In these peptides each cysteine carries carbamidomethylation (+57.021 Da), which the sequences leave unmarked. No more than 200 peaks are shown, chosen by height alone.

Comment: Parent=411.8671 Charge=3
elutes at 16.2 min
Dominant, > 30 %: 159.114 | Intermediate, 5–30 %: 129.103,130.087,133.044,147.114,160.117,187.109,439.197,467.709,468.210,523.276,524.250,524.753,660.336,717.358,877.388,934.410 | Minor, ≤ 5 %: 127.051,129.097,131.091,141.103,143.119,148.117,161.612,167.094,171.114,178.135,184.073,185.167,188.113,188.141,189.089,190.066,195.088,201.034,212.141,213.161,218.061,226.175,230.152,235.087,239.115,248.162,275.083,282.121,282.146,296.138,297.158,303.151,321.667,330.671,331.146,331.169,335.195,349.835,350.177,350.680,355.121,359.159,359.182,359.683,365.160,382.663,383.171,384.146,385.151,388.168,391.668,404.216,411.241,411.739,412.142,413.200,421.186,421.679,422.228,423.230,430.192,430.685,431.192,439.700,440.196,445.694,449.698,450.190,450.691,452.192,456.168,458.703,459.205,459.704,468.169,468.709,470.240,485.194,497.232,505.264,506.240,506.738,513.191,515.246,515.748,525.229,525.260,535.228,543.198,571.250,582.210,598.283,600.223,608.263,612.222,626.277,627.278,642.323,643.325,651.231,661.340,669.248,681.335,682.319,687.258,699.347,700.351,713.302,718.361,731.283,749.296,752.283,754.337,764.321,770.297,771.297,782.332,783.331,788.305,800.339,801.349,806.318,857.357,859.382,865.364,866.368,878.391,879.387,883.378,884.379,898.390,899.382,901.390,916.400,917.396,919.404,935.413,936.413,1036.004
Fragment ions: 129.103: y1-H2O; 130.087: y1-NH3; 131.091: y1-NH3+i; 133.044: immonium C(cam); 143.119: int LG-CO; 147.114: y1; 148.117: y1+i; 159.114: a2; 160.117: a2+i; 167.094: int GH-CO; 171.114: int LG; 185.167: int VL-CO; 187.109: b2; 188.113: b2+i; 189.089: int TS; 190.066: int GC-CO; 195.088: int GH; 213.161: int VL; 218.061: int GC; 230.152: y2-H2O; 239.115: int HT; 248.162: y2; 275.083: int GCG; 296.138: int GHT; 321.667: y6-H2O²⁺; 330.671: y6²⁺; 331.146: int LGC; 331.169: y6²⁺+i; 335.195: y3; 349.835: y10³⁺; 350.177: y7-H2O²⁺; 350.680: y7-H2O²⁺+i; 355.121: int CGH; 359.182: y7²⁺; 359.683: y7²⁺+i; 383.171: int GHTS; 388.168: int LGCG; 404.216: y4-H2O; 412.142: int GCGH; 422.228: y4; 423.230: y4+i; 430.192: y8-H2O²⁺; 430.685: y8-NH3²⁺; 439.197: y8²⁺; 439.700: y8²⁺+i; 456.168: int CGHT; 458.703: y9-H2O²⁺; 459.205: y9-H2O²⁺+i; 459.704: y9-H2O²⁺+2i; 467.709: y9²⁺; 468.210: y9²⁺+i; 468.709: y9²⁺+2i; 505.264: y5-H2O; 515.246: y10-H2O²⁺; 515.748: y10-H2O²⁺+i; 523.276: y5; 524.250: y10²⁺; 524.753: y10²⁺+i; 525.260: y10²⁺+2i; 642.323: y6-H2O; 643.325: y6-H2O+i; 660.336: y6; 661.340: y6+i; 699.347: y7-H2O; 700.351: y7-H2O+i; 717.358: y7; 718.361: y7+i; 859.382: y8-H2O; 877.388: y8; 878.391: y8+i; 879.387: y8+2i; 916.400: y9-H2O; 917.396: y9-H2O+i; 934.410: y9; 935.413: y9+i; 936.413: y9+2i
Peptide matches:
1. SVLGCGHTSSTK - 99%
Molecular formula: C49H84N16O19S
Calculated mass: 1232.5819 Da
Precursor mass error: -2.0 ppm
Share of listed intensity explained: 85%
Backbone bonds with an ion: 10 of 11
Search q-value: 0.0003
Precursor neutral mass: 1232.579 Da
Specificity: one end was not made by the enzyme
Stretches of unproven order: S1-V2

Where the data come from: The protease used was trypsin. Fragmentation: HCD; instrument: Orbitrap Exploris 480.